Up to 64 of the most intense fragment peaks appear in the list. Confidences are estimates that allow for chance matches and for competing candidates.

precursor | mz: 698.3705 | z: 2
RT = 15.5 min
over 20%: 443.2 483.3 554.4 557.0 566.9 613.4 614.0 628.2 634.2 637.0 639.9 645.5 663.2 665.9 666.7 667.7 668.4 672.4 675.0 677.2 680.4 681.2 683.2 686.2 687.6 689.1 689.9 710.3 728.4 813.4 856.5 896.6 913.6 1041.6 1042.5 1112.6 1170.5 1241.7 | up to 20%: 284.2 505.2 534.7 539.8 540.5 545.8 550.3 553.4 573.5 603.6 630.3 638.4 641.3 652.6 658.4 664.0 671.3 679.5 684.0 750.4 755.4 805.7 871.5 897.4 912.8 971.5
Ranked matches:
#1 AVLAQGQSSEQAAK[+8.0142]	99%
Molecular formula: C51[13C]6H98N16[15N]2O22
Theoretical neutral mass: 1394.7245 Da
Precursor error: +1.4 ppm
Intensity explained: 38%
Protein: Protein deacetylase HDAC6 (Hdac6, Q9Z2V5)
Position in protein: 902-915
Species: Mus musculus
Residues the ladder does not order: Q11-A12
Ion assignments: 284.2 b3, 483.3 b5, 554.4 y5, 557.0 y11++, 613.4 y12++, 641.3 y6, 663.2 y13++, 668.4 b7, 689.1 p-H2O++, 728.4 y7, 755.4 b8, 856.5 y8, 913.6 y9, 971.5 b10, 1041.6 y10, 1042.5 y10 isotope, 1112.6 y11, 1170.5 b12, 1241.7 b13

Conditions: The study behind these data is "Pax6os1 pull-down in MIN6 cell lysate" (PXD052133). Organism of origin: Mus musculus. Sample details: strain: MIN6; material: cell lysate; treatment: RNA pull-down; bait: Pax6os1 (heavy) mixed with Slc16a1 3' UTR control (light). Enzymatic digestion was performed using trypsin. These are CID spectra acquired on Orbitrap Fusion. Expect fragment mass errors of up to 0.5 m/z.